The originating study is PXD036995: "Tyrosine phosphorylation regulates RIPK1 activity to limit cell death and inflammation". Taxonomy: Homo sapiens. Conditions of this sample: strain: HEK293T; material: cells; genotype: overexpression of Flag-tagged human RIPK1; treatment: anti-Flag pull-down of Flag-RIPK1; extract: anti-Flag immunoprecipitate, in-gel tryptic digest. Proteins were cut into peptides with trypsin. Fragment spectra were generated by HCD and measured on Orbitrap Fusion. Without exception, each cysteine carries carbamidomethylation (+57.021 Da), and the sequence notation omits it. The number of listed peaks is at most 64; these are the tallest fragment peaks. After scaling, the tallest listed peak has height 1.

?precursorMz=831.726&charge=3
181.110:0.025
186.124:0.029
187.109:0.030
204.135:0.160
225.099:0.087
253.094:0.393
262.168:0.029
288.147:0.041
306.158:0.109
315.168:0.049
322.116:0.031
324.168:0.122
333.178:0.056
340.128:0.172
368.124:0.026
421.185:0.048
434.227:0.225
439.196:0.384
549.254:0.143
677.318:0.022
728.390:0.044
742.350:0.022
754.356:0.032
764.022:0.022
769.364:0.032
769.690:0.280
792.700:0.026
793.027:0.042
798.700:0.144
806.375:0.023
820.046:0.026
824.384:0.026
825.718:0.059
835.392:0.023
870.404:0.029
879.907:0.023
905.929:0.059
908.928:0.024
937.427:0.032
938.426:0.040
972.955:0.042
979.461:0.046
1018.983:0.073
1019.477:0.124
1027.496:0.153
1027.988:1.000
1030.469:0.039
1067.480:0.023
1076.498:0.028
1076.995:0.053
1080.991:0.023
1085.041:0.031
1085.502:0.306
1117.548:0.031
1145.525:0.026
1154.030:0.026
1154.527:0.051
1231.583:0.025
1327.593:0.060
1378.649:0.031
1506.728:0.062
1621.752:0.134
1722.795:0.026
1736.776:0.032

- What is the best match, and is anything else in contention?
  VSHDPFAQQRPYENFQN(deam)TEGK (confidence 0.99)

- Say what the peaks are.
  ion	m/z
y_2	204.135
y_3	333.178
y_4	434.227
y_5	549.254
y_6	677.318
y_7	824.384
y_8	938.426
y_9	1067.480
y_11	1327.593
y_12(2+)	742.350
y_13(2+)	806.375
y_14(2+)	870.404
y_15(2+)	905.929
y_16(2+)	979.461
y_17(2+)	1027.988
y_18(2+)	1085.502
y_19(2+)	1154.030
y_19(3+)	769.690
y_20(3+)	798.700
b_2	187.109
b_3	324.168
b_4	439.196
b_7	754.356
b_14(2+)	835.392
b_15(2+)	908.928
b_16(2+)	972.955
b_17(2+)	1030.469
b_18(2+)	1080.991
b_19(2+)	1145.525
y_2-18	186.124
y_3-18	315.168
y_14-17	1722.795
y_17-18(2+)	1018.983
y_17-17(2+)	1019.477
y_18-18(2+)	1076.498
y_18-17(2+)	1076.995
b_3-18	306.158
b_4-18	421.185
b_13-18(2+)	769.364
precursor-18(3+)	825.718
int. SH	225.099
int. HD	253.094
int. SHD-18	322.116
int. SHD	340.128
int. PFAQQR	728.390
y_19(2+) M+1	1154.527